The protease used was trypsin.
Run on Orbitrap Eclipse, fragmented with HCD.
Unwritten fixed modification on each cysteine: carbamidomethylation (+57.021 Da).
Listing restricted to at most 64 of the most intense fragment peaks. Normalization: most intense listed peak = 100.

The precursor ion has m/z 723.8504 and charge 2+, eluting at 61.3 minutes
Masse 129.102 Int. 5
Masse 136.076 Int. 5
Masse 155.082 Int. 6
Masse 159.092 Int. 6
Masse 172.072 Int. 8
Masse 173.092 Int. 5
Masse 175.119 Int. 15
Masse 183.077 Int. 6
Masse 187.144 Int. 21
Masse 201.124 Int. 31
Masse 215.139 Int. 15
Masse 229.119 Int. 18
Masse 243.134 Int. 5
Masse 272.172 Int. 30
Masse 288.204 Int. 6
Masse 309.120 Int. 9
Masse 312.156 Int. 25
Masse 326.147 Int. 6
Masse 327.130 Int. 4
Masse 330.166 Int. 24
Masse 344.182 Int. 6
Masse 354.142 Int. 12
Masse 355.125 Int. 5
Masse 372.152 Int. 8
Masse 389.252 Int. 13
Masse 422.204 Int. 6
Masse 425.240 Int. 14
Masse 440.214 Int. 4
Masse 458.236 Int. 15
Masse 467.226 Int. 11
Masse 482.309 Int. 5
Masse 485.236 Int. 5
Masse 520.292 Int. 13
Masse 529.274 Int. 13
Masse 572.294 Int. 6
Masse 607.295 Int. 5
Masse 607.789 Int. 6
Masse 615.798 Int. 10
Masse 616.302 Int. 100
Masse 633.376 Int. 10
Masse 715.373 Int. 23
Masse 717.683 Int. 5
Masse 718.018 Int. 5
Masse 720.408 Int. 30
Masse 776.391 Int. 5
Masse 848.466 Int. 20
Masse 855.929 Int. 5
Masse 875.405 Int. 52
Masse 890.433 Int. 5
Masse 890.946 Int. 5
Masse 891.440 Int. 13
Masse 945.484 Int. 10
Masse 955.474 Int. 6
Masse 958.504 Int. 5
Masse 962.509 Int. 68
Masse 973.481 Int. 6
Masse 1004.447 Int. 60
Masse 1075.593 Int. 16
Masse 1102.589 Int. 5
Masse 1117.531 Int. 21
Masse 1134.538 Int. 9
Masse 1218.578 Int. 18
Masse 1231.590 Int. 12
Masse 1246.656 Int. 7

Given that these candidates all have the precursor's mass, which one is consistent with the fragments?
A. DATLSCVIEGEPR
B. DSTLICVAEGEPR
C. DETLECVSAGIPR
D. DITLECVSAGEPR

Selected: D, DITLECVSAGEPR.

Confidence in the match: confident
Ions assigned: 175.119 y1; 272.172 y2; 458.236 y4; 529.274 y5; 616.302 y6; 715.373 y7; 875.405 y8; 1004.447 y9; 1117.531 y10; 1218.578 y11; 229.119 b2; 330.166 b3; 572.294 b5; 312.156 b3-H2O; 425.240 b4-H2O; 201.124 a2; 187.144 internal IT-CO; 215.139 internal IT; 243.134 internal LE; 344.182 internal TLE
Probable second peptide in the scan: EAGNINQSLMTLR (2+, m/z 723.87): 288.204 y2; 372.152 b4; 389.252 y3; 485.236 b5; 520.292 y4; 633.376 y5; 720.408 y6; 848.466 y7; 962.509 y8; 1075.593 y9; 1246.656 y11